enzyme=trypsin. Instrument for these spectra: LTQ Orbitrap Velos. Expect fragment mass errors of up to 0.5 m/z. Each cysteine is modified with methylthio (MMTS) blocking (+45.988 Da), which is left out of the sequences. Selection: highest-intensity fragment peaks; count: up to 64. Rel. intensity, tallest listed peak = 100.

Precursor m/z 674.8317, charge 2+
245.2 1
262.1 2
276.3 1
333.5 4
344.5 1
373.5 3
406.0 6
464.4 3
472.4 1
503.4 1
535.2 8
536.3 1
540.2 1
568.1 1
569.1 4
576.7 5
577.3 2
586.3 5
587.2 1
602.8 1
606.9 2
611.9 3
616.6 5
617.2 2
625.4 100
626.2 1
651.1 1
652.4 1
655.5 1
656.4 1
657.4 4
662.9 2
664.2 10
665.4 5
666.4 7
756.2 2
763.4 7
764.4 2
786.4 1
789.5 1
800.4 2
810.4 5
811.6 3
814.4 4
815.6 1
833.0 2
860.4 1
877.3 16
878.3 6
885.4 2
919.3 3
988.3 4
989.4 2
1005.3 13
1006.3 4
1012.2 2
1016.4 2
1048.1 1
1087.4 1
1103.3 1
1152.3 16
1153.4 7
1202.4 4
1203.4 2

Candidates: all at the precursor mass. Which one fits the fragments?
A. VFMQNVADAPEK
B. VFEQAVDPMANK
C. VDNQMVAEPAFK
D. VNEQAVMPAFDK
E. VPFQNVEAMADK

E (VPFQNVEAMADK).

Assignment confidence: 99%
Peak labels: y4 = 464.4, y5 = 535.2, y5 isotope = 536.3, b5-NH3 = 569.1, y10++ = 576.7, b5 = 586.3, b5 isotope = 587.2, y11++ = 625.4, a6 = 657.4, y6 = 664.2, y6 isotope = 665.4, y7 = 763.4, y7 isotope = 764.4, b7 = 814.4, y8 = 877.3, y8 isotope = 878.3, y9 = 1005.3, y9 isotope = 1006.3, b9 = 1016.4, y10 = 1152.3, y10 isotope = 1153.4, b11 = 1202.4, b11 isotope = 1203.4